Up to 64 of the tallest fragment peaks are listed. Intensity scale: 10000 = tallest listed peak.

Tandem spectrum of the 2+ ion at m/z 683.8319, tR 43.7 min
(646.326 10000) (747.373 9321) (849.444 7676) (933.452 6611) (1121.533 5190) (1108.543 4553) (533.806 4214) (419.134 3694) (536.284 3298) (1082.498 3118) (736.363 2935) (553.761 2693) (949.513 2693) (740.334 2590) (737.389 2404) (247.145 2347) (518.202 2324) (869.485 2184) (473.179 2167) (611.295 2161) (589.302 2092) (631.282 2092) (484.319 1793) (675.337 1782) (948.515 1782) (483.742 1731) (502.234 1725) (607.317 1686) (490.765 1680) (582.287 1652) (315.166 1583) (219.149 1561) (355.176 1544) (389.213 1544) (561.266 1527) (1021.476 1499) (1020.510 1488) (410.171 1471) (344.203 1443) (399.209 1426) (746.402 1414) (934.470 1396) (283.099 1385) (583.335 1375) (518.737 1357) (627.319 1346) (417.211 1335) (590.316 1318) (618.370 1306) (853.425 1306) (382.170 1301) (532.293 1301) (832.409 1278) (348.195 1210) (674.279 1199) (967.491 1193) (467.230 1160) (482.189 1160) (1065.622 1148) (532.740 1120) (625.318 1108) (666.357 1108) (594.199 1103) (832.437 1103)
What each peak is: 389.213 (y4) | 536.284 (y5 +F) | 607.317 (y6 +A) | 736.363 (y7 +E) | 849.444 (y8 +L) | 948.515 (y9 +V) | 1108.543 (y10 +C(+57.02)) | 419.134 (b3 +(+57.02)-SNC(+57.02)) | 518.202 (b4 +V) | 631.282 (b5 +L) | 315.166 (y3-NH3) | 832.409 (y8-NH3) | 502.234 (int C(+57.02)VLE)
Best hit: (+57.02)-SNC(+57.02)VLEAFGNAK
Assignment confidence: 0.40
Precursor neutral mass: 1365.649 Da

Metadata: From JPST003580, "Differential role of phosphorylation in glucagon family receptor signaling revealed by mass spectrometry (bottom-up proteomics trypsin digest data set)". Origin (species): Homo sapiens. Enzyme used for proteolysis: trypsin.